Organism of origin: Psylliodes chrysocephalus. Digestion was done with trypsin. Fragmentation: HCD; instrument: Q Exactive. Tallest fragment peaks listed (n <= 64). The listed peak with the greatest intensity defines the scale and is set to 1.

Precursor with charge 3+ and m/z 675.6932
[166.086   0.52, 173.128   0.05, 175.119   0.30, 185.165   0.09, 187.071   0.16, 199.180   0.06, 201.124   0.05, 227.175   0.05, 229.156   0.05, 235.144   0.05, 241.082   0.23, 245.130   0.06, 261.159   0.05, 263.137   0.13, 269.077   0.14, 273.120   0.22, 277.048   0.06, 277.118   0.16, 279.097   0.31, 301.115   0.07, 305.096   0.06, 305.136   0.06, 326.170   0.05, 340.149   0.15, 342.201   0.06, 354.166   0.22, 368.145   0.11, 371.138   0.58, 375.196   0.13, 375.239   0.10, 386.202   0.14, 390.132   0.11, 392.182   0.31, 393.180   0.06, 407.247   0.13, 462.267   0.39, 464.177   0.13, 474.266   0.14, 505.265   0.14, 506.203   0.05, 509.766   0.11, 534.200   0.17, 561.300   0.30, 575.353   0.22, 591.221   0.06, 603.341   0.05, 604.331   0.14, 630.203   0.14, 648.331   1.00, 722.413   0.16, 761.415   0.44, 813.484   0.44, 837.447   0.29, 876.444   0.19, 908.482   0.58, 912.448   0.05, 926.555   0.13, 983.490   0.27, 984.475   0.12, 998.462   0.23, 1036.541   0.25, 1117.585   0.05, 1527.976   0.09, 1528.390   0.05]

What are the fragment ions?
175.119	y1 +R
375.196	y3 +AE
474.266	y4 +V
561.300	y5 +S
648.331	y6 +S
761.415	y7 +L
908.482	y8 +F
1036.541	y9 +Q
279.097	b2 +YD
392.182	b3 +L
505.265	b4 +L
604.331	b5 +V
876.444	b8 +SNA
1117.585	b10 +LQ
509.766	y9-H2O²⁺
273.120	internal-SNA
342.201	internal-DLL
386.202	internal-SNAL

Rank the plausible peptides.
YDLLVSNALQFLSSVAER
Est. probability: 99%

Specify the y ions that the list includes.
y1, y3, y4, y5, y6, y7, y8 and y9.

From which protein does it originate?
Exportin-2 (PSYICH_LOCUS1093, A0A9P0CFQ9), residues 311 to 328.

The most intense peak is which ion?
That's y6 at m/z 648.331, in other words the last 6 residues (SSVAER), charge 1+.

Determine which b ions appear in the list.
b2, b3, b4, b5, b8 and b10.